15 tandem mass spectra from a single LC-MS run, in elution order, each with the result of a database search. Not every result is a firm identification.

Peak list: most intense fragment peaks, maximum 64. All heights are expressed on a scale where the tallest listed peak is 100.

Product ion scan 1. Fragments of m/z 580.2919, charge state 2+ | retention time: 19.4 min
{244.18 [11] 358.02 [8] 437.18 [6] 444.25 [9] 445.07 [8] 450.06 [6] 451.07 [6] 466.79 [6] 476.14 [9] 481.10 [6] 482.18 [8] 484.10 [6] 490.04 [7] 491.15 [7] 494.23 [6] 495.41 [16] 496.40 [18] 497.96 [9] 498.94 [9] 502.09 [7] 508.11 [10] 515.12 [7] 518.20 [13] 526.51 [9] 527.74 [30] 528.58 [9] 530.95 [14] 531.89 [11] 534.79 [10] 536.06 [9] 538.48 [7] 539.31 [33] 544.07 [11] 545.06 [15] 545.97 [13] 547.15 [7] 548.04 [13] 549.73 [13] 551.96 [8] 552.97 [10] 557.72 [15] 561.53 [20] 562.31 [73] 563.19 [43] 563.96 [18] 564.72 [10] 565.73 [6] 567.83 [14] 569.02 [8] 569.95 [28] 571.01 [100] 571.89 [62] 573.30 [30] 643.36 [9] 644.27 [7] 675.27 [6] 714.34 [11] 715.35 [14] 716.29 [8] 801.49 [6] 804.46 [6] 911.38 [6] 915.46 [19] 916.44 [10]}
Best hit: SGVNSAAQEAPK isolated at M+1 [0.99]
What each peak is: 244.18 y2+ or b3+, 444.25 y4+, 571.01 prec-H2O++, 643.36 y6+, 714.34 y7+, 715.35 b8+, 716.29 b8+ 13C, 801.49 y8+, 915.46 y9+ or b10+

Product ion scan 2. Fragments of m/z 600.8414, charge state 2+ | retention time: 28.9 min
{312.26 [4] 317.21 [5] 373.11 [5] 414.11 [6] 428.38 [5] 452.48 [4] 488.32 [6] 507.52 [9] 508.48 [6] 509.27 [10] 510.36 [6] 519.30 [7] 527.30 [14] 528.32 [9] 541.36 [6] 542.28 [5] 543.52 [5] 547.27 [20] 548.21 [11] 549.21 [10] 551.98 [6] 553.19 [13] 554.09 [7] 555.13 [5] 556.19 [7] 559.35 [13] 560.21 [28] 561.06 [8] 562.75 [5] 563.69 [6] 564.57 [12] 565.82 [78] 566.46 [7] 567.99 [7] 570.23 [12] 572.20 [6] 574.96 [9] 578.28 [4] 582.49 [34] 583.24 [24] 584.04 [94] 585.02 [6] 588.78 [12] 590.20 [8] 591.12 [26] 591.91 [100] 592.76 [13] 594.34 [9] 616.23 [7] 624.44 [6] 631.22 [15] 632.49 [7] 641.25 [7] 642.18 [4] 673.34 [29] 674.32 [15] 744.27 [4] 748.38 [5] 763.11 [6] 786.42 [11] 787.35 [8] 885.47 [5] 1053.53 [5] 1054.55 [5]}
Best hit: VSQVLGGGGAGAVK isolated at M+1 [0.99]
What each peak is: 317.21 y3+, 507.52 y12++, 509.27 b5-H2O+, 527.30 b5+, 559.35 y7+, 566.46 b6-H2O+, 591.12 prec-H2O++, 616.23 y8+, 641.25 b7+, 673.34 y9+, 674.32 y9+ 13C, 786.42 y10+, 885.47 y11+, 1053.53 b13+

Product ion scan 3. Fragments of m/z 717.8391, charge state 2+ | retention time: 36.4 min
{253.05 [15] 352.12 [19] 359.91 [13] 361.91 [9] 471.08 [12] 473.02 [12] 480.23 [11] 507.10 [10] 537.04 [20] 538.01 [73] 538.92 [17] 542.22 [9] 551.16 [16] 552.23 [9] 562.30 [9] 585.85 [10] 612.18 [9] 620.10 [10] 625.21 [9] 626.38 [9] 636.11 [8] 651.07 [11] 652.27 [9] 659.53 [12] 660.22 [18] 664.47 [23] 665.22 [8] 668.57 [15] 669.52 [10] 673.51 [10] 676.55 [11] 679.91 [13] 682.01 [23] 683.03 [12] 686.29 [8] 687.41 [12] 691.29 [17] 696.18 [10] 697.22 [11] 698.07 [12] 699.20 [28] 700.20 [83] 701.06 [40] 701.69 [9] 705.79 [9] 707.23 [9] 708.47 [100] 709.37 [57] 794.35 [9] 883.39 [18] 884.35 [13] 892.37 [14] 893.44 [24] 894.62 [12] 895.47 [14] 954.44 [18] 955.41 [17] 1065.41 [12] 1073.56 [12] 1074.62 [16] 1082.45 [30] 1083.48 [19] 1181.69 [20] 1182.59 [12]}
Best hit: DHVQAYPFAEEK isolated at M+1 [0.75]
What each peak is: 253.05 b2+, 352.12 b3+, 480.23 b4+, 551.16 b5+, 686.29 a6+, 696.18 b6-H2O+, 697.22 b6-NH3+, 708.47 prec-H2O++, 794.35 b7-NH3+, 883.39 y7+, 884.35 y7+ 13C, 954.44 y8+, 1065.41 y9-NH3+, 1082.45 y9+, 1083.48 y9+ 13C, 1181.69 y10+, 1182.59 y10+ 13C

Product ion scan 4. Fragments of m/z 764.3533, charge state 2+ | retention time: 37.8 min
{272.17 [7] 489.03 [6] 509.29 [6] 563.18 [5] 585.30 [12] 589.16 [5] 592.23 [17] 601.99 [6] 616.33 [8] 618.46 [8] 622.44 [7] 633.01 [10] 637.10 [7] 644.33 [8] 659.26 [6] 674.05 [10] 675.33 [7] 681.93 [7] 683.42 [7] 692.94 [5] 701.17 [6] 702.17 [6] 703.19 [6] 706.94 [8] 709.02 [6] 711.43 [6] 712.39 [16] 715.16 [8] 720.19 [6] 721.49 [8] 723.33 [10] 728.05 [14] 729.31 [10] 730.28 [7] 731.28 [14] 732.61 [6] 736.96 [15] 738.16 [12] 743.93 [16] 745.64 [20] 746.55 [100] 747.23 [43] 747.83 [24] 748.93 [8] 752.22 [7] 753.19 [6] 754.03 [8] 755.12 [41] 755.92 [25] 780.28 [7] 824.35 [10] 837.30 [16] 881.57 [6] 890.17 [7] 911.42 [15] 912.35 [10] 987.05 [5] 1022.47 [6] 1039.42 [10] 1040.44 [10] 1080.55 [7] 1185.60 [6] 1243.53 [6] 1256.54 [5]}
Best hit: MNELQSSLDSSTSK isolated at M+1 [0.70]
What each peak is: 509.29 y5+, 616.33 b5+, 675.33 a6+, 755.12 prec-H2O++, 824.35 y8+, 911.42 y9+, 912.35 y9+ 13C, 1022.47 y10-NH3+, 1039.42 y10+

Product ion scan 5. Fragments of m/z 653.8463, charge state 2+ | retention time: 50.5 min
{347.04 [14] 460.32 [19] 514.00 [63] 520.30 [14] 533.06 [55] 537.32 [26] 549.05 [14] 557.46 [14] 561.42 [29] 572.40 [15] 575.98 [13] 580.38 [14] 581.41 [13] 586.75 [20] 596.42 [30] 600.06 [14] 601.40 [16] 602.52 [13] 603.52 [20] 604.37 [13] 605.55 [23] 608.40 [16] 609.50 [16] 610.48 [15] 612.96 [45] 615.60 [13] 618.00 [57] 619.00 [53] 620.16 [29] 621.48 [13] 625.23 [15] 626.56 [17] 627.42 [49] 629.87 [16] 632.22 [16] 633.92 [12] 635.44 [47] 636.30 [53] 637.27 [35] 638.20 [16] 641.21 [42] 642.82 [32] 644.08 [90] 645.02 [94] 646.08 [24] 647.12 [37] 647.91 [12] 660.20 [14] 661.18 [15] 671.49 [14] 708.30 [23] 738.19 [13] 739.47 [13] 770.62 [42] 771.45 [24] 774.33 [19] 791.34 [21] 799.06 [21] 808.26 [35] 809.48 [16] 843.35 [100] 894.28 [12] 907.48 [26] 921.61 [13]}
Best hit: no confident match

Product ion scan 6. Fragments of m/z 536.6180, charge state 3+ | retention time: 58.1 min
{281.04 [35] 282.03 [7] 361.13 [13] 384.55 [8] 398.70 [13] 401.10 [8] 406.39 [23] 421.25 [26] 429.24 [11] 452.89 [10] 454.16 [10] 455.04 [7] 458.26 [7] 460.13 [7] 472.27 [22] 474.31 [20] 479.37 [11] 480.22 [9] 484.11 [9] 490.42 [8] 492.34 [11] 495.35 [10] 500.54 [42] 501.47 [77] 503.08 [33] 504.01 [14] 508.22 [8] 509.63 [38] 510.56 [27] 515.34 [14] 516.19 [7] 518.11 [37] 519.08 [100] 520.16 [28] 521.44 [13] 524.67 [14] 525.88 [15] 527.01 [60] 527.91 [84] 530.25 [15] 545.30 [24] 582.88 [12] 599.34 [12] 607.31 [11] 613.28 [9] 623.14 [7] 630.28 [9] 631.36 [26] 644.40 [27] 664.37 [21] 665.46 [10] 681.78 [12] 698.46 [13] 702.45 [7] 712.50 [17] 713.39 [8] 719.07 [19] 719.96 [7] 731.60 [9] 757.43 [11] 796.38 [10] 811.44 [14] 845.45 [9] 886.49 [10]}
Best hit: AVQGNLGGVFGFQQGK isolated at M+1 [0.80]
What each peak is: 398.70 b9++, 406.39 y7++, 460.13 y4+, 472.27 b10++, 500.54 b11++, 607.31 y5+, 664.37 y6+, 665.46 y6+ 13C, 702.45 b14++, 719.07 y14++, 796.38 b9+, 811.44 y7+

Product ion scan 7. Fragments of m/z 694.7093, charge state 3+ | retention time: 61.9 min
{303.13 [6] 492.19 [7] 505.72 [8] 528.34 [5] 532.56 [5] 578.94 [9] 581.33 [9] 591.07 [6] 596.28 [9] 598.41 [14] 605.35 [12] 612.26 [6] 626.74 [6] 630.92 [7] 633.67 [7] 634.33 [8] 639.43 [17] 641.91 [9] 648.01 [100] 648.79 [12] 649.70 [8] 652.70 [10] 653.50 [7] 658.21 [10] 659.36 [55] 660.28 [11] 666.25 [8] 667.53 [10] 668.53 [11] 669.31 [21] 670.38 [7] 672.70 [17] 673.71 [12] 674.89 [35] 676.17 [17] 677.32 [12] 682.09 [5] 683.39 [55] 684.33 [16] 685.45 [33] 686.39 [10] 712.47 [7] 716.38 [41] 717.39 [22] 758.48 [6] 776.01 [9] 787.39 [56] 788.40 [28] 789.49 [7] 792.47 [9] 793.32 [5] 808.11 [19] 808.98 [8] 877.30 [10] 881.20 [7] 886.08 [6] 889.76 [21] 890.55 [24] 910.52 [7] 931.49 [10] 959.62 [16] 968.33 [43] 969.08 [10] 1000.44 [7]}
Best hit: GAVLSHANFIANVAGQDLGVK isolated at M+1 [0.99]
What each peak is: 303.13 y3+, 505.72 b10++, 598.41 b12++, 648.01 b13++, 659.36 y6+, 660.28 y6+ 13C, 683.39 b14++, 716.38 y7+, 717.39 y7+ 13C, 776.01 b16++, 787.39 y8+, 788.40 y8+ 13C, 968.33 b20++, 1000.44 y10+

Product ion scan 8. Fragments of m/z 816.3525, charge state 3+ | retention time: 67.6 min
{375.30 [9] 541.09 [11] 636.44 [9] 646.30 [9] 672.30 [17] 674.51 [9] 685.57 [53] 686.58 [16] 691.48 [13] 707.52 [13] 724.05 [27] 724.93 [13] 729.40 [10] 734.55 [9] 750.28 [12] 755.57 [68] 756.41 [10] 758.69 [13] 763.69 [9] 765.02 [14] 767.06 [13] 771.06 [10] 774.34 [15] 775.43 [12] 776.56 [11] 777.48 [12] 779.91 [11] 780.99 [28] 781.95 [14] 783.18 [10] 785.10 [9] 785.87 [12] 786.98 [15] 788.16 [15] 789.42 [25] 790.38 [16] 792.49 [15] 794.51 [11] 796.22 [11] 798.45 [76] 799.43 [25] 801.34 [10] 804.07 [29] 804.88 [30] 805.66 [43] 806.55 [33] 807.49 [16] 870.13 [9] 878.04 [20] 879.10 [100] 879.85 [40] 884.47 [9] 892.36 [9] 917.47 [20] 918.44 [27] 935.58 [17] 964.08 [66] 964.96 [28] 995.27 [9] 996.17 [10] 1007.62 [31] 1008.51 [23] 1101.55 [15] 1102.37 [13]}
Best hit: EDSTSGLFYDC[+57.0215]SAHMVWVGER isolated at M+1 [0.90]
What each peak is: 646.30 y5+, 672.30 b7-H2O+ or y17+++, 724.05 y12++, 785.87 b14++, 805.66 y13++, 879.10 y14++, 935.58 y15++, 964.08 y16++, 1007.62 y17++, 1101.55 y19++

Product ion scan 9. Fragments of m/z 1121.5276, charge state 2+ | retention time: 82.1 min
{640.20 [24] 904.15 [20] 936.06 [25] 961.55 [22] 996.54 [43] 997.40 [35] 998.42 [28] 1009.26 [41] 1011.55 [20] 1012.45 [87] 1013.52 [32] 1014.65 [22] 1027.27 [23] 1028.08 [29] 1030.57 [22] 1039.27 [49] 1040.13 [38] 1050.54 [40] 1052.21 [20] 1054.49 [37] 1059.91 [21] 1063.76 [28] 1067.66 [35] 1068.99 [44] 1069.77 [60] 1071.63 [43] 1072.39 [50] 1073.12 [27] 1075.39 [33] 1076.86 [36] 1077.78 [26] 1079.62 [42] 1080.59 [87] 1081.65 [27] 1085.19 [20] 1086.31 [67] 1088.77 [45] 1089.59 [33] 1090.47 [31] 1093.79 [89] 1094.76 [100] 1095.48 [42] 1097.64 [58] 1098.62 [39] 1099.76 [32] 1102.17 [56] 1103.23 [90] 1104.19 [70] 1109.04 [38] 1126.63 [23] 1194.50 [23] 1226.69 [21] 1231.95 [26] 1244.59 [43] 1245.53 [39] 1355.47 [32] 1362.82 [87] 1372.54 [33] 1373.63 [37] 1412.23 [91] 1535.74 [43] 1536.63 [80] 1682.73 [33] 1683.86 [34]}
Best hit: STGISLFYQM[+15.9949]TPESLEMYK isolated at M+1 [0.90]
What each peak is: 996.54 y8+, 1027.27 y17++, 1097.64 y9+, 1098.62 y9+ 13C, 1126.63 b10-H2O+, 1226.69 y10-H2O+, 1244.59 y10+, 1245.53 y10+ 13C, 1372.54 y11+, 1535.74 y12+, 1682.73 y13+, 1683.86 y13+ 13C

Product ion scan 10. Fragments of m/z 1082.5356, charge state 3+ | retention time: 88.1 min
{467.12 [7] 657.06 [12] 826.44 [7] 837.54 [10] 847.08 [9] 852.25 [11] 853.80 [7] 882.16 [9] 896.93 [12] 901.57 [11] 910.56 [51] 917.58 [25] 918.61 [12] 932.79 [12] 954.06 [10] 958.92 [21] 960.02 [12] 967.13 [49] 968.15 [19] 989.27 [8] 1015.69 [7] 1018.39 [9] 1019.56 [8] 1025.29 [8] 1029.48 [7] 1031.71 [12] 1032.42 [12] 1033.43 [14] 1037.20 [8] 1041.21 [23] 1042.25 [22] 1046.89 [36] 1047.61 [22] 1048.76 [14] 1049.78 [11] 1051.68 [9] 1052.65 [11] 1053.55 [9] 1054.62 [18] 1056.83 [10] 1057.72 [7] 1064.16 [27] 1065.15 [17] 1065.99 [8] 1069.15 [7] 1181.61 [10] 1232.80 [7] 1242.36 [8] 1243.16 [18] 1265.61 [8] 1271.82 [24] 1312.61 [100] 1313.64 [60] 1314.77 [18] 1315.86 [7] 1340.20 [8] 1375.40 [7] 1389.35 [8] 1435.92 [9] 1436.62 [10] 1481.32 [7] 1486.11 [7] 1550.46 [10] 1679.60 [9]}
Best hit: LAVAINDLM[+15.9949]QSHFSEFLPYSNAYLEVEK isolated at M+1 [0.90]
What each peak is: 657.06 y11++, 901.57 b16-H2O++, 910.56 b16++, 967.13 b17++, 1015.69 b18++, 1037.20 y17++, 1052.65 y9+, 1053.55 y9+ 13C, 1265.61 y21-H2O++, 1312.61 y11+, 1313.64 y11+ 13C, 1389.35 y23++, 1435.92 b25++, 1481.32 y25++

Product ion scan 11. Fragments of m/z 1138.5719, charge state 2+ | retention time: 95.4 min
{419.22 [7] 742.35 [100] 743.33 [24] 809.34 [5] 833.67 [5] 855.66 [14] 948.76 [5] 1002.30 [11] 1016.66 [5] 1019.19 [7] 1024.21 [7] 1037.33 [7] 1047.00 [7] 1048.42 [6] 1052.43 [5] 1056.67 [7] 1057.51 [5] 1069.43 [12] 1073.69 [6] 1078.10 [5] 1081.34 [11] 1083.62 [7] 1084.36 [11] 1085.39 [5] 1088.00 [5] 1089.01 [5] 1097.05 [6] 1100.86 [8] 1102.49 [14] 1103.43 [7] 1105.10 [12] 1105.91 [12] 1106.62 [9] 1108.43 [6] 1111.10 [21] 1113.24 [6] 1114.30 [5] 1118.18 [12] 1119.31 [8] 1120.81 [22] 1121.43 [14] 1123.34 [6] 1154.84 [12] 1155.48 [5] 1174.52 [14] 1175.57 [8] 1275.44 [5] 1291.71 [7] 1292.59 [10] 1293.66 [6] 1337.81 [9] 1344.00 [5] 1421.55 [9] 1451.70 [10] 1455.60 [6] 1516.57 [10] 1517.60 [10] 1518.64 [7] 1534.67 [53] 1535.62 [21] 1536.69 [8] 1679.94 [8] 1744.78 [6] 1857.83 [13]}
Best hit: LAQSFDYNYGDFIPILRPF [0.99]
What each peak is: 419.22 y3+, 742.35 y6+, 743.33 y6+ 13C, 855.66 y7+, 1002.30 y8+, 1084.36 b9-H2O+, 1102.49 b9+, 1103.43 b9+ 13C, 1174.52 y10+, 1175.57 y10+ 13C, 1337.81 y11+, 1421.55 b12+, 1451.70 y12+, 1516.57 b13-H2O+, 1534.67 b13+, 1535.62 b13+ 13C, 1744.78 b15+, 1857.83 b16+

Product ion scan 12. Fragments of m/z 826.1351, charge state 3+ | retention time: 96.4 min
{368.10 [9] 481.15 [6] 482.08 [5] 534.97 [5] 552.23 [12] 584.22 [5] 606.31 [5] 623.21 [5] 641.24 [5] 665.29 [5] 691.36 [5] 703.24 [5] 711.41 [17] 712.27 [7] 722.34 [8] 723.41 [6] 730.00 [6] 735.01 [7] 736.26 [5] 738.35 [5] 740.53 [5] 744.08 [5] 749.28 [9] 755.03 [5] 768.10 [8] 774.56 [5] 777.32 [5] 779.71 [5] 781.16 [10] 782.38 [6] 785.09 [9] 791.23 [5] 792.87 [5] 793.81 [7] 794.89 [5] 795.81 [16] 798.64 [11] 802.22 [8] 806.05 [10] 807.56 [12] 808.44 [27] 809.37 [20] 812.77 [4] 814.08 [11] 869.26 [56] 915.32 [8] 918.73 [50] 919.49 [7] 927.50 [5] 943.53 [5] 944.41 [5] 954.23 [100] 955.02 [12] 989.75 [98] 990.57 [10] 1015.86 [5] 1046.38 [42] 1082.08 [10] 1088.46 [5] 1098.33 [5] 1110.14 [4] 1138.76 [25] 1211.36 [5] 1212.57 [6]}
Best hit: SLGGALAAVFPALLALHGETEILGR [0.90]
What each peak is: 368.10 b5-H2O+, 552.23 b7-H2O+, 711.41 y13++, 740.53 b9+, 795.81 y15++, 869.26 y16++, 918.73 y17++, 954.23 y18++, 989.75 y19++, 1046.38 y20++, 1082.08 y21++, 1110.14 y22++, 1138.76 y23++

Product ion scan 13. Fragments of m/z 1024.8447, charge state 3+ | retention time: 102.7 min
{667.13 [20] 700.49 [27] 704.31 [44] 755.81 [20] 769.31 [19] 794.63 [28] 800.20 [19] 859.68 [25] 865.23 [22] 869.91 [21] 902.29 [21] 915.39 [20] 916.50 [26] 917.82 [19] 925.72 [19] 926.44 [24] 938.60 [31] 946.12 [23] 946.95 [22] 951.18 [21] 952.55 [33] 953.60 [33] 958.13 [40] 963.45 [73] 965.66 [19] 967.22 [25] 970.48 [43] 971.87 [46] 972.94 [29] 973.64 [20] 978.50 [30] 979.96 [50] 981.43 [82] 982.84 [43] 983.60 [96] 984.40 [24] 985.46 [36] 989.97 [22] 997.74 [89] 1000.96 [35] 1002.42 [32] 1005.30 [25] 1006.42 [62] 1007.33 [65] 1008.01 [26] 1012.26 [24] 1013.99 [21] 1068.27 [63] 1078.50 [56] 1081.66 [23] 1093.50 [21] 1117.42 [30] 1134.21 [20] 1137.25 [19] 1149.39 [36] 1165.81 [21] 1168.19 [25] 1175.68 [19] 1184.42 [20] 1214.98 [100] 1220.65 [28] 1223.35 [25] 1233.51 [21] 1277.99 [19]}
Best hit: DAQESLPDGLC[+57.0215]GEILLGSSNVLVALDETR isolated at M+1 [0.55]
What each peak is: 704.31 y6+, 800.20 b15++, 915.39 y17++, 916.50 y8+, 971.87 b19++, 1078.50 b21++, 1214.98 y23++

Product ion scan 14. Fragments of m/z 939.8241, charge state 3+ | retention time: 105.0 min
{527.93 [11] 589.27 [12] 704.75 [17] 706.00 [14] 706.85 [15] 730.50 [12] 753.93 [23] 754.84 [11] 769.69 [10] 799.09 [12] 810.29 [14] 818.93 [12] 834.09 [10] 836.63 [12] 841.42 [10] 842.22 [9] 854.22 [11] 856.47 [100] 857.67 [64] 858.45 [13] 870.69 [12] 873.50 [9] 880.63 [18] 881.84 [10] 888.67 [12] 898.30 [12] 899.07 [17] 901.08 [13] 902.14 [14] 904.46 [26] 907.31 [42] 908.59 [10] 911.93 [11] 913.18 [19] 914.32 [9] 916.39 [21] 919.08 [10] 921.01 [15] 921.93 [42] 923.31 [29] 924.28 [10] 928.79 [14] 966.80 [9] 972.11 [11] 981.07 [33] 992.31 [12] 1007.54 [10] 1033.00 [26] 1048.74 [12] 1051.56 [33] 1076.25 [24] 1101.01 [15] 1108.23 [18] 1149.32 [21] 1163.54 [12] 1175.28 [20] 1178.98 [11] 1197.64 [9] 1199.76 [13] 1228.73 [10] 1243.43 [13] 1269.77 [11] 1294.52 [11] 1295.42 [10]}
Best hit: ALFNFGDSLADAGNLIANGVPDILATAR isolated at M+1 [0.55]
What each peak is: 753.93 b15++, 769.69 y15++, 856.47 y8+, 981.07 b20++, 1197.64 y12+, 1243.43 y25++

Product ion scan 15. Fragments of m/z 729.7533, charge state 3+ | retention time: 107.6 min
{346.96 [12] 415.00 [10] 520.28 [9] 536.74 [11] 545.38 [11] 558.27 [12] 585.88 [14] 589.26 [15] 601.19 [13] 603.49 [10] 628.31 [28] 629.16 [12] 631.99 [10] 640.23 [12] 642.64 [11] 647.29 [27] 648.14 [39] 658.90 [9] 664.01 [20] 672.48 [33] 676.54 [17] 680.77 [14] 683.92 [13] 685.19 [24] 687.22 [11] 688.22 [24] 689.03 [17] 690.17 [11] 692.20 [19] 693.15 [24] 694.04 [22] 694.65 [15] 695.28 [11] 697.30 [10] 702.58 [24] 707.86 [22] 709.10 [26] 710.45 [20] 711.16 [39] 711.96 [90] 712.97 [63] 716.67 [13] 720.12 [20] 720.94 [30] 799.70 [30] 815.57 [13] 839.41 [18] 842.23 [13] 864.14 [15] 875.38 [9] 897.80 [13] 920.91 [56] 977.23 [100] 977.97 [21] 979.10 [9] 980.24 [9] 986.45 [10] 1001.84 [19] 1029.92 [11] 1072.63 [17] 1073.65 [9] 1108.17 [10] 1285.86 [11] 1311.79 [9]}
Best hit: TITNQMQAIIGISLLEILSK isolated at M+1 [0.99]
What each peak is: 536.74 y10++, 558.27 b5+, 589.26 y5+, 702.58 y6+, 799.70 b15++, 815.57 y7+, 864.14 b16++, 920.91 b17++, 977.23 b18++, 986.45 y18++, 1072.63 y10+, 1073.65 y10+ 13C

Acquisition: Digestion: trypsin. MS2 fragmentation method: CID. Low-resolution MS/MS; allow 0.5 m/z on fragment masses.